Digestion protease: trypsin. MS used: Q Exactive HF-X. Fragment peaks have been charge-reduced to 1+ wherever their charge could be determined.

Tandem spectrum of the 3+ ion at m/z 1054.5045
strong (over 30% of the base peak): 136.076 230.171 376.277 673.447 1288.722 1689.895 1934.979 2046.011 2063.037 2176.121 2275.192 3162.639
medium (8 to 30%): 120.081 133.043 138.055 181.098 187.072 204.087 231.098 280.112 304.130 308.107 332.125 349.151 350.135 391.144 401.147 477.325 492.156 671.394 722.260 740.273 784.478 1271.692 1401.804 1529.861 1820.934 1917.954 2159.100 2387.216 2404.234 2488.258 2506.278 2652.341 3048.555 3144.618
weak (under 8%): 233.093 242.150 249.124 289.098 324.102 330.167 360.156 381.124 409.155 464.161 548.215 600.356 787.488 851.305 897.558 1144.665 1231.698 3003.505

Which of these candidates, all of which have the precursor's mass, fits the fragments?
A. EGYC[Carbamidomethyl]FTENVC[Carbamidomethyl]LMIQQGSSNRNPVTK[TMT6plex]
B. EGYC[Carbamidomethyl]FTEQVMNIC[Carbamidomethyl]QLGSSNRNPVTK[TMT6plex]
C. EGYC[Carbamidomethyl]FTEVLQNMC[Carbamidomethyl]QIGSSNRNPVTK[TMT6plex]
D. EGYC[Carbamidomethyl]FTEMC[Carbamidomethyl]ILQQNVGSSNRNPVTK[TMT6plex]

Answer: C
Match counts for b and y ions: 12 for A, 15 for B, 19 for C and 12 for D.

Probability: 0.99
Peak identities: 120.08 is imm. F, 133.04 is imm. C(cam), 136.08 is imm. Y, 187.07 is b2, 230.17 is cleaved tag, 231.10 is int(TE), 242.15 is int(LQ), 249.12 is int(FT), 280.11 is int(C[Carbamidomethyl]F-CO), 289.10 is int(C[Carbamidomethyl]Q), 308.11 is int(C[Carbamidomethyl]F), 324.10 is int(YC[Carbamidomethyl]), 330.17 is int(TEV), 332.13 is b3-H2O, 350.14 is b3, 376.28 is y1, 381.12 is int(GYC[Carbamidomethyl]), 391.14 is int(C[Carbamidomethyl]FT-H2O), 409.16 is int(C[Carbamidomethyl]FT), 477.33 is y2, 492.16 is b4-H2O, 673.45 is y4, 740.27 is b6-H2O, 787.49 is y5, 1144.67 is y8, 1231.70 is y9, 1271.69 is y10-NH3, 1288.72 is y10, 1401.80 is y11, 1529.86 is y12, 1689.90 is y13, 1820.93 is y14, 1917.95 is y15-NH3, 1934.98 is y15, 2046.01 is y16-NH3, 2063.04 is y16, 2159.10 is y17-NH3, 2176.12 is y17, 2275.19 is y18, 2387.22 is y19-NH3, 2404.23 is y19, 2488.26 is y20-NH3, 2652.34 is y21